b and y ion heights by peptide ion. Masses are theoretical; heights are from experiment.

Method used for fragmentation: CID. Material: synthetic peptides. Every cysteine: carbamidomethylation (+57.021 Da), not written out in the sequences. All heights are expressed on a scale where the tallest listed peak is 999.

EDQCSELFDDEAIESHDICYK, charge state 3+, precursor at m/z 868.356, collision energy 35
> 1594.669(2) y13+
> 1552.611(1) b13+
> 1479.642(2) y12+
> 1439.527(2) b12+
> 1368.490(5) b11+
> 1364.615(6) y11+
> 1237.510(7) y20++
> 1235.573(19) y10+
> 1228.978(8) b20++
> 1179.996(60) y19++
> 1164.535(38) y9+
> 1124.420(11) b9+
> 1067.431(9) b18++
> 1051.451(88) y8+
> 1010.889(6) b17++
> 1009.393(42) b8+
> 992.436(525) y16++
> 927.914(999) y15++
> 922.409(60) y7+
> 862.325(2) b7+
> 835.377(48) y6+
> 797.838(442) y13++
> 749.241(20) b6+
> 740.325(104) y12++
> 698.318(62) y5+
> 682.811(28) y11++
> 620.198(14) b5+
> 618.290(40) y10++
> 583.291(40) y4+
> 582.771(33) y9++
> 533.166(29) b4+
> 526.229(39) y8++
> 470.207(45) y3+
> 461.708(19) y7++
> 418.192(7) y6++
> 373.135(24) b3+
> 310.176(18) y2+
> 292.149(7) y4++
> 245.077(1) b2+

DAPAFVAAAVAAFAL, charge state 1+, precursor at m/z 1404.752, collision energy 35
> 1289.725(3) y14+
> 1273.658(999) b14+
> 1218.688(9) y13+
> 1202.620(760) b13+
> 1055.552(306) b12+
> 1050.598(1) y11+
> 984.515(124) b11+
> 913.478(98) b10+
> 903.530(2) y10+
> 814.409(32) b9+
> 804.461(4) y9+
> 743.372(19) b8+
> 733.424(3) y8+
> 672.335(3) b7+
> 662.387(3) y7+
> 601.298(3) b6+
> 492.282(1) y5+
> 421.245(1) y4+

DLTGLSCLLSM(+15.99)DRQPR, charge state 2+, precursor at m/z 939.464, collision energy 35
> 1703.809(23) b15+
> 1606.756(91) b14+
> 1491.741(9) y12+
> 1478.698(51) b13+
> 1378.657(1) y11+
> 1322.597(136) b12+
> 1291.625(2) y10+
> 1207.570(51) b11+
> 1131.594(3) y9+
> 1060.534(46) b10+
> 1018.510(5) y8+
> 973.502(110) b9+
> 905.426(51) y7+
> 881.951(999) y15++
> 860.418(93) b8+
> 852.408(33) b15++
> 825.409(54) y14++
> 803.882(43) b14++
> 774.885(69) y13++
> 747.334(48) b7+
> 746.374(13) y12++
> 739.853(18) b13++
> 689.832(36) y11++
> 671.358(21) y5+
> 646.316(15) y10++
> 587.304(14) b6+
> 566.301(8) y9++
> 556.331(697) y4+
> 509.759(15) y8++
> 500.271(32) b5+
> 400.230(84) y3+
> 387.187(19) b4+
> 330.166(9) b3+
> 272.172(14) y2+

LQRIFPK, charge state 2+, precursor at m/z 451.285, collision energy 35
> 788.478(23) y6+
> 755.456(16) b6+
> 660.419(85) y5+
> 658.404(999) b5+
> 511.335(93) b4+
> 504.318(20) y4+
> 398.251(65) b3+
> 394.742(48) y6++
> 391.234(65) y3+
> 378.232(87) b6++
> 330.713(3) y5++
> 329.705(30) b5++
> 256.171(1) b4++
> 244.166(321) y2+
> 242.150(17) b2+
> 147.113(24) y1+

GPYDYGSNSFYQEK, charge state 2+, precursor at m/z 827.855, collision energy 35
> 1508.596(65) b13+
> 1500.628(66) y12+
> 1379.554(59) b12+
> 1337.564(274) y11+
> 1251.495(76) b11+
> 1222.537(524) y10+
> 1088.432(61) b10+
> 1059.474(999) y9+
> 1002.453(222) y8+
> 941.364(31) b9+
> 915.421(191) y7+
> 854.332(39) b8+
> 801.378(308) y6+
> 799.344(72) y13++
> 750.818(89) y12++
> 740.289(82) b7+
> 714.346(149) y5+
> 669.286(1) y11++
> 653.257(49) b6+
> 611.772(21) y10++
> 596.235(302) b5+
> 567.277(275) y4+
> 458.214(5) y7++
> 433.172(206) b4+
> 404.214(83) y3+
> 318.145(57) b3+
> 276.155(44) y2+

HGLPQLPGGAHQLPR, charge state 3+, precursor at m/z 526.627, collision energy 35
> 1173.649(2) y11+
> 1045.590(18) y10+
> 932.506(291) y9+
> 928.500(24) b10+
> 857.463(18) b9+
> 835.453(58) y8+
> 800.441(16) b8+
> 778.432(56) y7+
> 743.420(24) b7+
> 721.410(95) y6+
> 720.907(228) y14++
> 702.381(68) b14++
> 692.396(256) y13++
> 653.854(82) b13++
> 650.373(150) y5+
> 646.367(302) b6+
> 635.854(805) y12++
> 597.312(104) b12++
> 587.328(40) y11++
> 533.283(121) b5+
> 513.314(154) y4+
> 466.757(999) y9++
> 464.754(111) b10++
> 429.235(40) b9++
> 418.230(37) y8++
> 405.224(41) b4+
> 400.724(33) b8++
> 385.256(60) y3+
> 372.214(11) b7++
> 361.209(17) y6++
> 325.690(45) y5++
> 323.687(25) b6++
> 308.172(153) b3+
> 272.172(98) y2+
> 267.145(53) b5++
> 257.161(15) y4++
> 203.116(16) b4++
> 195.088(102) b2+
> 175.119(29) y1+

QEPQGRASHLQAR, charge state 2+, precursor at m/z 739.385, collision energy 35
> 1349.703(119) y12+
> 1303.650(338) b12+
> 1232.613(13) b11+
> 1220.661(5) y11+
> 1123.608(8) y10+
> 1104.554(385) b10+
> 995.549(30) y9+
> 991.470(47) b9+
> 938.528(14) y8+
> 854.411(25) b8+
> 782.427(54) y7+
> 767.379(35) b7+
> 711.390(999) y6+
> 696.342(194) b6+
> 675.355(207) y12++
> 652.329(130) b12++
> 624.358(50) y5+
> 616.810(216) b11++
> 562.308(104) y10++
> 552.781(30) b10++
> 540.241(56) b5+
> 498.278(417) y9++
> 496.239(31) b9++
> 487.299(24) y4+
> 483.220(40) b4+
> 384.193(15) b7++
> 374.215(18) y3+
> 356.198(28) y6++
> 355.161(45) b3+
> 258.108(89) b2+
> 246.156(27) y2+

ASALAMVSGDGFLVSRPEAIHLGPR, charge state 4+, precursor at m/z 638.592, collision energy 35
> 1406.698(4) b15+
> 1331.754(3) y12+
> 1319.666(6) b14+
> 1220.598(10) b13+
> 1161.623(2) y22++
> 1145.654(9) y10+
> 1107.514(14) b12+
> 1105.081(3) y21++
> 1069.562(17) y20++
> 1004.042(218) y19++
> 989.553(136) y9+
> 960.445(16) b11+
> 954.508(694) y18++
> 910.992(227) y17++
> 903.424(29) b10+
> 894.951(9) b18++
> 892.500(12) y8+
> 882.481(180) y16++
> 824.968(330) y15++
> 798.430(629) y23+++
> 796.457(181) y14++
> 788.397(60) b9+
> 781.903(14) b16++
> 763.457(45) y7+
> 760.732(10) b23+++
> 731.376(722) b8+
> 722.923(999) y13++
> 713.377(75) y20+++
> 692.420(13) y6+
> 669.697(40) y19+++
> 666.381(447) y12++
> 644.344(89) b7+
> 616.847(433) y11++
> 579.336(62) y5+
> 573.331(212) y10++
> 550.314(395) y15+++
> 545.275(510) b6+
> 531.307(131) y14+++
> 495.280(104) y9++
> 482.284(99) y13+++
> 444.590(70) y12+++
> 442.277(78) y4+
> 414.235(437) b5+
> 411.567(45) y11+++
> 382.556(66) y10+++
> 382.232(66) y7++
> 346.714(4) y6++
> 343.198(278) b4+
> 330.522(11) y9+++
> 329.193(60) y3+
> 298.171(68) y8+++
> 290.172(52) y5++
> 272.172(40) y2+
> 255.157(17) y7+++
> 231.478(34) y6+++
> 230.114(74) b3+
> 193.784(1) y5+++

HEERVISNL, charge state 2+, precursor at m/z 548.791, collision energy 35
> 965.480(26) b8+
> 959.516(236) y8+
> 851.437(45) b7+
> 830.473(309) y7+
> 764.405(255) b6+
> 701.430(62) y6+
> 651.321(63) b5+
> 552.253(7) b4+
> 483.244(999) b8++
> 480.261(1) y8++
> 446.261(19) y4+
> 426.222(113) b7++
> 396.151(19) b3+
> 382.706(167) b6++
> 351.219(1) y6++
> 333.177(59) y3+
> 326.164(31) b5++
> 276.630(25) b4++
> 267.109(134) b2+
> 246.145(37) y2+

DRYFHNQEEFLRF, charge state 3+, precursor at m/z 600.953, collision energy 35
> 1366.654(2) y10+
> 1366.581(2) b10+
> 1219.585(6) y9+
> 1219.513(6) b9+
> 1090.470(3) b8+
> 1082.526(162) y8+
> 968.484(274) y7+
> 961.427(15) b7+
> 843.413(12) y12++
> 840.425(763) y6+
> 833.369(167) b6+
> 765.362(82) y11++
> 740.336(79) b11++
> 719.326(789) b5+
> 711.382(806) y5+
> 683.831(222) y10++
> 683.794(222) b10++
> 610.296(155) y9++
> 610.260(155) b9++
> 582.340(999) y4+
> 582.267(999) b4+
> 545.739(654) b8++
> 541.767(115) y8++
> 484.745(32) y7++
> 481.217(535) b7++
> 435.271(237) y3+
> 435.199(237) b3+
> 420.716(14) y6++
> 417.188(828) b6++
> 360.167(382) b5++
> 356.195(13) y5++
> 322.187(162) y2+
> 291.674(10) y4++
> 291.637(10) b4++
> 272.135(51) b2+
> 218.139(1) y3++
> 218.103(1) b3++

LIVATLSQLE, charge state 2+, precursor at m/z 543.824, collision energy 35
> 973.556(7) y9+
> 939.587(303) b9+
> 860.472(56) y8+
> 826.503(172) b8+
> 761.404(132) y7+
> 698.445(54) b7+
> 690.367(205) y6+
> 611.413(934) b6+
> 589.319(444) y5+
> 498.329(419) b5+
> 476.235(999) y4+
> 397.281(181) b4+
> 389.203(63) y3+
> 326.244(77) b3+
> 261.145(126) y2+
> 227.175(51) b2+

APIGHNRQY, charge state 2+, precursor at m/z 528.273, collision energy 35
> 984.501(12) y8+
> 887.448(231) y7+
> 874.464(6) b8+
> 774.364(746) y6+
> 746.406(90) b7+
> 717.343(265) y5+
> 590.305(42) b6+
> 580.284(311) y4+
> 492.754(999) y8++
> 476.262(163) b5+
> 466.241(85) y3+
> 444.228(300) y7++
> 437.736(527) b8++
> 387.686(182) y6++
> 373.706(57) b7++
> 359.175(137) y5++
> 339.203(97) b4+
> 310.140(21) y2+
> 282.181(53) b3+
> 182.081(7) y1+
> 169.097(83) b2+